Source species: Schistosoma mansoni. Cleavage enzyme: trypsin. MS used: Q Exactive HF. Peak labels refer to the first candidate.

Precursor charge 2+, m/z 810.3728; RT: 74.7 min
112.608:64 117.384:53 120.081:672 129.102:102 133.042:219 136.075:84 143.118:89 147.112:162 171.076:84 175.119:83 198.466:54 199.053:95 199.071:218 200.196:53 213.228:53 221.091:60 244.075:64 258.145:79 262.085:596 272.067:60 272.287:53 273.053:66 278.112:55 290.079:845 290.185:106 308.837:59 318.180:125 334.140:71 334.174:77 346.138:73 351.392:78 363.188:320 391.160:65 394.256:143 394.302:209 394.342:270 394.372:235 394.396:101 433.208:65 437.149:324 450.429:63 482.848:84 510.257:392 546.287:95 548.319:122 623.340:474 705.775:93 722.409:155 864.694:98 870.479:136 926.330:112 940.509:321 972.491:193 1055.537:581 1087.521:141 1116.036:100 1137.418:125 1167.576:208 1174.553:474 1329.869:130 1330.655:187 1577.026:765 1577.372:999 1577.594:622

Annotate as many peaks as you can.
F immonium at 120.081; y1-H2O+ at 129.102; a1+ at 133.042; y1+ at 147.112; y2-H2O+ at 258.145; a2+ at 262.085; b2-H2O+ at 272.067; b2+ at 290.079; AFV internal at 318.180; DAF internal at 334.140; y3+ at 363.188; FQD internal at 391.160; DAFV internal at 433.208; b3+ at 437.149; y4+ at 510.257; y5+ at 623.340; y6+ at 722.409; y8+ at 940.509; y9+ at 1055.537; y11+ at 1330.655

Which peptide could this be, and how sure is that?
{"C(+57.02)EFQDAFVLFSEK": 0.99}

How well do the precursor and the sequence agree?
Since the calculated m/z is 810.3741, the error works out to -1.7 ppm.

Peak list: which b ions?
b2 and b3.

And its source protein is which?
Heat shock protein HSP60, putative (A0A3Q0KC41), residues 235 to 247 (other genes whose proteins hold it: 1).